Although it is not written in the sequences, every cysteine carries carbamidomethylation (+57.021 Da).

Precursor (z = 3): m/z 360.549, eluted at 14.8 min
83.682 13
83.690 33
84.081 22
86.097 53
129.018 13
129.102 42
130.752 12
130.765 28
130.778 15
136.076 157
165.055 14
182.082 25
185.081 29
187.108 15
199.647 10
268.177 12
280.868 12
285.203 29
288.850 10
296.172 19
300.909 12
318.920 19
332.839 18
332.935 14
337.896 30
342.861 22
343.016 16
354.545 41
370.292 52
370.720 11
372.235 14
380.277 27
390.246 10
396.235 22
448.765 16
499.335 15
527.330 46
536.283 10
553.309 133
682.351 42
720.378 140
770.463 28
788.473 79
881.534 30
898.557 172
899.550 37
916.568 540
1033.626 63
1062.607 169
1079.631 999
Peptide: RKLESRKY (prob. 99%)
Mods: none
Matched intensity: 57%
Protein: DNA (cytosine-5)-methyltransferase 3B (DNMT3B, Q9UBC3)
Protein's organism: Homo sapiens
Precursor neutral mass: 1078.625 Da
Order not shown by the fragments: R1-K2, S5-R6
Peaks accounted for:
84.08: Imm-K-NH3
86.10: Imm-L/I
136.08: Imm-Y
182.08: y1
199.65: b3++
268.18: b2-NH3
285.20: b2
354.55: parent-H2O+++
370.29: a3
372.24: int(SRK)
380.28: b3-H2O
499.34: a4
527.33: b4
536.28: y4-NH3
553.31: y4
682.35: y5
770.46: b6
881.53: b7-NH3
898.56: b7
1079.63: parent

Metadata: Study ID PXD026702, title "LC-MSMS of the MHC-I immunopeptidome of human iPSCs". The material is from Homo sapiens. The sample: strain: Fibro-iPSC; material: cells; treatment: interferon gamma; dose: 40 ng/mL; time: 72 hours; extract: MHC class I immunoprecipitation (W6/32). Peptides analyzed as is, no protease digest. For these measurements the instrument was Q Exactive HF.